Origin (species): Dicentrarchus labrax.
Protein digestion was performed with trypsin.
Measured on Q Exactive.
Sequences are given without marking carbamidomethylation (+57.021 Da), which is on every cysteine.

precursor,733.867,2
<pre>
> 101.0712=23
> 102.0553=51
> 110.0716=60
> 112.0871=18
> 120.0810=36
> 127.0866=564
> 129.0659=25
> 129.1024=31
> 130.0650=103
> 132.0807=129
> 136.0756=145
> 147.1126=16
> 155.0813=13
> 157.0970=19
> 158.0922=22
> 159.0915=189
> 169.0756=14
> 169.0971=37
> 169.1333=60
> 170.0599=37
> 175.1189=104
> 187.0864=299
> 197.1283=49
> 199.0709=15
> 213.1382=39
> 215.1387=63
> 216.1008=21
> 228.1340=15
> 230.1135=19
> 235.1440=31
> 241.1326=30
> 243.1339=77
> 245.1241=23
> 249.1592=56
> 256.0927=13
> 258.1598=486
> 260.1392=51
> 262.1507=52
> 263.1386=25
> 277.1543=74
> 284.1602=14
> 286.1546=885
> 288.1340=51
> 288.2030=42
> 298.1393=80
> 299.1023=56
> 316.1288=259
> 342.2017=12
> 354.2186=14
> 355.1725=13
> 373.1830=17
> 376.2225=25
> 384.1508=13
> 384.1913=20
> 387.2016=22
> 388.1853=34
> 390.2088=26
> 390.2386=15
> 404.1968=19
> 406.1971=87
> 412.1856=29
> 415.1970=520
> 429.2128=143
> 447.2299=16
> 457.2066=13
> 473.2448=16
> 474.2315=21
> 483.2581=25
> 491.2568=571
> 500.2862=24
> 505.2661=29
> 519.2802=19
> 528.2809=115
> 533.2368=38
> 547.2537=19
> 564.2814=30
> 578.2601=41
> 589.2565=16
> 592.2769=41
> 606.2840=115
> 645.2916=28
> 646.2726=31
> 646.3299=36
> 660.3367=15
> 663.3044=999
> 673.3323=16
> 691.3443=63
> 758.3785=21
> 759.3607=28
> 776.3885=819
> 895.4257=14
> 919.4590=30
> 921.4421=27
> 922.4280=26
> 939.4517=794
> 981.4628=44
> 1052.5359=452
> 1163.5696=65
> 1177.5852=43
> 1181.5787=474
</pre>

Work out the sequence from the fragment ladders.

The precursor ion (m/z 733.867, charge 2+) has a neutral mass of 1465.719 Da.

With water plus a proton (19.018) as the starting point, the y ladder from the C-terminus reads:
y1 175.1189: +156.1011 = R
y2 262.1507: +87.0318 = S
y3 390.2088: +128.0581 = Q
y4 491.2568: +101.0480 = T
y5 606.2840: +115.0272 = D
y6 663.3044: +57.0204 = G
y7 776.3885: +113.0841 = L/I
y8 939.4517: +163.0632 = Y
y9 1052.5359: +113.0842 = L/I
y10 1181.5787: +129.0428 = E
End of the y ladder to MH+: 285.15 = tentatively E + R, or V + W, order unknown

The b ladder begins at 1.007 (a proton) and is read from the N-terminus:
b2 286.1546: +285.1473 = tentatively E + R, or V + W, order unknown
b3 415.1970: +129.0424 = E
b4 528.2809: +113.0839 = L/I
b5 691.3443: +163.0634 = Y

Reading, N- to C-terminus: [gap 285.1473]ELYLGDTQSR (unresolved stretches are given as masses). Mass does not tell L from I, so L stands for either.

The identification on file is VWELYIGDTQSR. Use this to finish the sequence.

285.1473 = VW (calculated 285.148)
Peptide mass: 1465.720 Da (calculated).

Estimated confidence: secure, 99%
Interpreted peaks: 101.0712 (imm(Q)); 102.0553 (imm(E)); 112.0871 (imm(R-NH3)); 136.0756 (imm(Y)); 158.0922 (y1-NH3); 159.0915 (imm(W)); 175.1189 (y1); 215.1387 (int(EL-CO)); 230.1135 (int(TQ)); 243.1339 (int(EL)); 245.1241 (y2-NH3); 249.1592 (int(LY-CO)); 258.1598 (a2); 262.1507 (y2); 277.1543 (int(LY)); 286.1546 (b2); 288.1340 (int(WE-CO)); 316.1288 (int(WE)); 373.1830 (y3-NH3); 387.2016 (a3); 388.1853 (int(ELY-H2O)); 390.2088 (y3); 390.2386 (int(LYI)); 406.1971 (int(ELY)); 415.1970 (b3); 429.2128 (int(WEL)); 473.2448 (y4-H2O); 474.2315 (y4-NH3); 491.2568 (y4); 500.2862 (a4); 519.2802 (int(ELYI)); 528.2809 (b4); 589.2565 (y5-NH3); 592.2769 (int(WELY)); 606.2840 (y5); 645.2916 (y6-H2O); 646.2726 (y6-NH3); 663.3044 (y6); 673.3323 (b5-H2O); 691.3443 (b5); 758.3785 (y7-H2O); 759.3607 (y7-NH3); 776.3885 (y7); 921.4421 (y8-H2O); 922.4280 (y8-NH3); 939.4517 (y8); 1052.5359 (y9); 1163.5696 (y10-H2O); 1181.5787 (y10)